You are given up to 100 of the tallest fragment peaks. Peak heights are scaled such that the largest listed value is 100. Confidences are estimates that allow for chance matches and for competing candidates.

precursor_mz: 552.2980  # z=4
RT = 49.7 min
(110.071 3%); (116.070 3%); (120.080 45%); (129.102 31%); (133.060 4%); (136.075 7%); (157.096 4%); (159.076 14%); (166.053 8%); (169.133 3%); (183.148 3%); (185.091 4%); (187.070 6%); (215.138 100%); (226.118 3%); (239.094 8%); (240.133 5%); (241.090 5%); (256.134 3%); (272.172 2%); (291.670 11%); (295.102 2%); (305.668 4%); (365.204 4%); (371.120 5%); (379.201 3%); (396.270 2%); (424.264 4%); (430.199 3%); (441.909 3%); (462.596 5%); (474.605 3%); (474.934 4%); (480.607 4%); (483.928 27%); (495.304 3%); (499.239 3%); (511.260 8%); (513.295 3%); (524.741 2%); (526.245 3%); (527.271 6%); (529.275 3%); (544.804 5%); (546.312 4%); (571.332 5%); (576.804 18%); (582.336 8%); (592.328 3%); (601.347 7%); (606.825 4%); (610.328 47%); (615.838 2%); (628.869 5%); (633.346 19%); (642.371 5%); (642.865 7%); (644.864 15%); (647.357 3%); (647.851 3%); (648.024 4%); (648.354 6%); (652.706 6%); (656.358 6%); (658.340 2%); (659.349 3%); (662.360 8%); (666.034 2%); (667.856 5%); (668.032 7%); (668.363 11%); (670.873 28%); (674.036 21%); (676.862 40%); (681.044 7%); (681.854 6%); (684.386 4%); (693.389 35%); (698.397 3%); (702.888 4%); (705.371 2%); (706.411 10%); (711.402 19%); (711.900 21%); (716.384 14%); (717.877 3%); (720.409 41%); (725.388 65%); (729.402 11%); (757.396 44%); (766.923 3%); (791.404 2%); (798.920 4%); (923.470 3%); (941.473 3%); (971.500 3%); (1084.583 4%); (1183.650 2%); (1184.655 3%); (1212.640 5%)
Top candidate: DAPRAVFPSIVGRPRHQGVM(+15.99) (confident, 99%)
Mods: oxidation on M20
Fragment ions: imm(H) at 110.071, imm(F) at 120.080, internal VG-CO at 129.102, internal VG at 157.096, a2 at 159.076, y1 at 166.053, internal PS at 185.091, b2 at 187.070, b5²⁺ at 256.134, b6²⁺ at 305.668, b7²⁺ at 379.201, internal PRAV at 424.264, y13³⁺ at 483.928, b5 at 511.260, y9²⁺ at 527.271, y10-CH4SO²⁺ at 544.804, internal PRAVF at 571.332, y10²⁺ at 576.804, a6 at 582.336, y11-CH4SO²⁺ at 601.347, b6 at 610.328, y11²⁺ at 633.346, y12-CH4SO²⁺ at 644.864, b18³⁺ at 648.024, b18³⁺ M+1 at 648.354, y12-H2O²⁺ at 667.856, y18³⁺ at 674.036, y12²⁺ at 676.862, b19³⁺ at 681.044, y13-CH4SO²⁺ at 693.389, y13-H2O²⁺ at 716.384, y13²⁺ at 725.388, a7 at 729.402, b7 at 757.396, y14-CH4SO²⁺ at 766.923, y14²⁺ at 798.920, b9-H2O at 923.470, b9 at 941.473

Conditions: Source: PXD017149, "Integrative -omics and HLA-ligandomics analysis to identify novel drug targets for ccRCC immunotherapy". The sample was taken from Homo sapiens. Experimental condition: material: tumor tissue; clinical group: clear cell renal cell carcinoma; extract: HLA class II peptides (Tü39 and L243 immunoprecipitation). Enzyme: none (no digestion step). Recorded with HCD fragmentation (instrument: LTQ Orbitrap).